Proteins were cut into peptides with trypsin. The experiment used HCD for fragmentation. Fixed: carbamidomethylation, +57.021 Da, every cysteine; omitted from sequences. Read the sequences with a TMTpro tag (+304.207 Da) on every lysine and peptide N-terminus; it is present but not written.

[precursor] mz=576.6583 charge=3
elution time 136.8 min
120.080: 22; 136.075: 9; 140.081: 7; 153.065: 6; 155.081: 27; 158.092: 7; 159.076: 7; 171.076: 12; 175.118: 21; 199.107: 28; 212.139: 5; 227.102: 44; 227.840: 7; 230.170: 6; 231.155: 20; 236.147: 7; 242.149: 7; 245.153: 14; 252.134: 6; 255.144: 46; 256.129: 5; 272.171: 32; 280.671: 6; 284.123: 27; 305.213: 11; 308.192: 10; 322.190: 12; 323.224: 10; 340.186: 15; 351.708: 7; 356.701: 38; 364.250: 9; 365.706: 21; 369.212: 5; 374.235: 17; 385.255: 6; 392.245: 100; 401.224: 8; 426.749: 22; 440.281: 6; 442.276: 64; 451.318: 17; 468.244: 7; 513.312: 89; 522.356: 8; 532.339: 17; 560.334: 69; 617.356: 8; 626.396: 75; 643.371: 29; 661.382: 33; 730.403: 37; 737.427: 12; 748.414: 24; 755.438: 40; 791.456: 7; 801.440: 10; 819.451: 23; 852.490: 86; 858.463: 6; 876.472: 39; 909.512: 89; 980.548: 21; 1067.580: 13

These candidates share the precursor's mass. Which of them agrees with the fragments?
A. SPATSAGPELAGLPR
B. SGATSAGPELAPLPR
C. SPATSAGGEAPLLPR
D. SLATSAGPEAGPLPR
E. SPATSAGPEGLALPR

A, peptide SPATSAGPELAGLPR. Matching b and y ions: 18 for A, 4 for B, 14 for C, 4 for D and 16 for E.

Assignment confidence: 99%
Annotated peaks: {"155.081": "internal-GP", "158.092": "y1-NH3", "159.076": "internal-SA", "175.118": "y1", "199.107": "internal-PE-CO", "227.102": "internal-PE", "242.149": "internal-LAG", "255.144": "y2-NH3", "272.171": "y2", "284.123": "internal-GPE", "305.213": "whole tag", "340.186": "internal-PEL", "364.250": "a1", "385.255": "y3", "392.245": "b1", "426.749": "y8^2+", "442.276": "y4", "468.244": "internal-PELAG", "513.312": "y5", "532.339": "a3", "560.334": "b3", "626.396": "y6", "643.371": "b4-H2O", "661.382": "b4", "730.403": "b5-H2O", "737.427": "y7-H2O", "748.414": "b5", "755.438": "y7", "791.456": "a6", "801.440": "b6-H2O", "819.451": "b6", "852.490": "y8", "858.463": "b7-H2O", "876.472": "b7", "909.512": "y9", "980.548": "y10", "1067.580": "y11"}